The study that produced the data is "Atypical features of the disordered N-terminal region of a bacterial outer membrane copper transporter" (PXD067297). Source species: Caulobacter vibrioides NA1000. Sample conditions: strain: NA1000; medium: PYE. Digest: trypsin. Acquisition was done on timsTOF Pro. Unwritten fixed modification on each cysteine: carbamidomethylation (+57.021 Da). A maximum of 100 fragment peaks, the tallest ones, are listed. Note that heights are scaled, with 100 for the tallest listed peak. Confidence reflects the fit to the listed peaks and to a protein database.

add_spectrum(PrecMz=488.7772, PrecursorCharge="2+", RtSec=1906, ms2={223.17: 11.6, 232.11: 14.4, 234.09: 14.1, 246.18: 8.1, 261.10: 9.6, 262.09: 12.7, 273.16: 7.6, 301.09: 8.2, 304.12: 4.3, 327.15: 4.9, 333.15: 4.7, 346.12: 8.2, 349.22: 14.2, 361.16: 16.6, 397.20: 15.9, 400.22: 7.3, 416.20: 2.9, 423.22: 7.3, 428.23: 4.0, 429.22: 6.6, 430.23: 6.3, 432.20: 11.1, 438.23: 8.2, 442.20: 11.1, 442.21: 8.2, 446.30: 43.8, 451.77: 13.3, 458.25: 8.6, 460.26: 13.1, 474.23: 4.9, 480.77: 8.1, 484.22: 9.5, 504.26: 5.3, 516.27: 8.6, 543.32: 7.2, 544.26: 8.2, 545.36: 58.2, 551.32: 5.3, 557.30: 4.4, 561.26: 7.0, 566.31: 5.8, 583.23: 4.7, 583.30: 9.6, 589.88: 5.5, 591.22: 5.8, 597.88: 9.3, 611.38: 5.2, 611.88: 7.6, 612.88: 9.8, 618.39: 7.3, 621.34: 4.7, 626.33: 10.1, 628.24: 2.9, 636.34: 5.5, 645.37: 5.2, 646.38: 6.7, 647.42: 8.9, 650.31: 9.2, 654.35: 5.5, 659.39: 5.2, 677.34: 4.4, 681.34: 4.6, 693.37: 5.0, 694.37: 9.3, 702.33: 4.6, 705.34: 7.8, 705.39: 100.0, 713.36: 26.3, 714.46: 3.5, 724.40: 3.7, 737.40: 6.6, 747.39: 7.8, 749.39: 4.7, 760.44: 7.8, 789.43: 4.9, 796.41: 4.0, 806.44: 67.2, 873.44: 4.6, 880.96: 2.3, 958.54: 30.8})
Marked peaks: 246.18 -> y2 | 446.30 -> y4 | 545.36 -> y5 | 705.39 -> y6 | 806.44 -> y7 | 460.26 -> y8++ | 626.33 -> b6-H2O | 713.36 -> b7-H2O | 474.23 -> internal LTCV
Best hit: GLTCVLSVK [confident]
Calculated monoisotopic mass: 975.5423 Da
Mass error: -2.5 ppm
Explained intensity: 38%
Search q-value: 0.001
Observed mass: 975.540 Da
Cleavage: one end was not made by the enzyme